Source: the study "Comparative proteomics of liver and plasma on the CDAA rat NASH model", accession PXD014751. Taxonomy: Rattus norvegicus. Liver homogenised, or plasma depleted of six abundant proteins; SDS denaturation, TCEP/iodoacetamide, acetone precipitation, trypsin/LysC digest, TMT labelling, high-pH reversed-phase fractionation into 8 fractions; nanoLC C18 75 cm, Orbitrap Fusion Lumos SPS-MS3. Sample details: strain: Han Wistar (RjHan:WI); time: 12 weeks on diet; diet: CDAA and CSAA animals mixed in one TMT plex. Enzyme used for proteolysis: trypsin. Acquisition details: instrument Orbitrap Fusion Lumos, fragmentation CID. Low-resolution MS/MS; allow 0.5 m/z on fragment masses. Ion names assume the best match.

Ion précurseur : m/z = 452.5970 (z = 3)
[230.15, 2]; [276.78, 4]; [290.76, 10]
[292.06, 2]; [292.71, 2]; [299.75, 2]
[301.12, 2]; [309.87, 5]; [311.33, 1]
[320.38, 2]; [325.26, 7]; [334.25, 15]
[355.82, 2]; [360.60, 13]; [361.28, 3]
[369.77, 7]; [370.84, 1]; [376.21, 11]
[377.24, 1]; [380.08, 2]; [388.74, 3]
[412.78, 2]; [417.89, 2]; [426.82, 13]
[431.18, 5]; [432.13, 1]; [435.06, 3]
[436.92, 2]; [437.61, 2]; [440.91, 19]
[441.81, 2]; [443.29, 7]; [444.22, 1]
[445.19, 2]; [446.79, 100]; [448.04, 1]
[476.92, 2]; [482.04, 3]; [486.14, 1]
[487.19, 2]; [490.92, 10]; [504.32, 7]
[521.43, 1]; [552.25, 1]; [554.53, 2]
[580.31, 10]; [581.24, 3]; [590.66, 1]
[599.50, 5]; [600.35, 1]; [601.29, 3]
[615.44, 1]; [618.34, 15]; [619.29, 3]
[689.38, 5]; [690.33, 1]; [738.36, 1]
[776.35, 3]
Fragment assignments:
376.21	y1
504.32	y2
618.34	y3
689.38	y4
776.35	y5
388.74	y5^2
443.29	b2
580.31	b3
290.76	b3^2
334.25	b4^2
369.77	b5^2
426.82	b6^2
490.92	b7^2
601.29	y3-17
360.60	b5-18^2
446.79	p-18^3
377.24	y1 M+1
444.22	b2 M+1
581.24	b3 M+1
619.29	y3 M+1
690.33	y4 M+1
Proposed sequence: [+229.1629]-NVHSANQK[+229.1629]
ID confidence: secure, 99%
Molecular formula: C52[13C]8H100N16[15N]2O17; Mass error: -2.3 ppm; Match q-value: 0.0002; From protein: Perilipin (Plin2, A0A8I6AJ35); Residues: 297-304; Observed mass: 1354.769 Da; Stretches of unproven order: N1-V2